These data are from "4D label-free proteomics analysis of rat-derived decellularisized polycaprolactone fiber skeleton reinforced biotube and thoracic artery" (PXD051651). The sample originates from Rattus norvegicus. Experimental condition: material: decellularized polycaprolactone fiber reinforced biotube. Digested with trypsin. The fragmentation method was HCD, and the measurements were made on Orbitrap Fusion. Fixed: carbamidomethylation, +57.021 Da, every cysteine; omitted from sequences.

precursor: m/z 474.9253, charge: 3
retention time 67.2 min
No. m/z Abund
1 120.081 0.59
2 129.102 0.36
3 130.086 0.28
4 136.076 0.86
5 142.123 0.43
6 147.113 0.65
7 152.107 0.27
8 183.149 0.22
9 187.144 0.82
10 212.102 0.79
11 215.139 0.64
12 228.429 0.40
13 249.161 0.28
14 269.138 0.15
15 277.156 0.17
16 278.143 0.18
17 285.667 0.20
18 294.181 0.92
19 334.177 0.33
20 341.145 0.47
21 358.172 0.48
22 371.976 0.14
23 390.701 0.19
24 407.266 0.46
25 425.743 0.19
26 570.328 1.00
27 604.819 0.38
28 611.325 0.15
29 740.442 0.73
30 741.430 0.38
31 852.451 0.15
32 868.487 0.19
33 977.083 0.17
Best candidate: LTPNEQGLYIFK
Reliability: confident
PTMs: none
Elemental formula: C67H103N15O19
Calculated mass: 1421.7555 Da
Backbone bonds with an ion: 7 of 11
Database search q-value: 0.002
Neutral mass: 1421.754 Da
Assignments: 570.328 -> y(4)+ | 294.181 -> y(2)+ | 136.076 -> Y immonium | 187.144 -> a(2)+ | 212.102 -> int PN | 740.442 -> y(6)+ | 147.113 -> y(1)+ | 215.139 -> b(2)+ | 120.081 -> F immonium | 341.145 -> int PNE | 407.266 -> y(3)+ | 604.819 -> y(10)++ | 129.102 -> y(1)-H2O+ | 334.177 -> int GLY | 130.086 -> y(1)-NH3+ | 285.667 -> y(4)++ | 868.487 -> y(7)+ | 277.156 -> y(2)-NH3+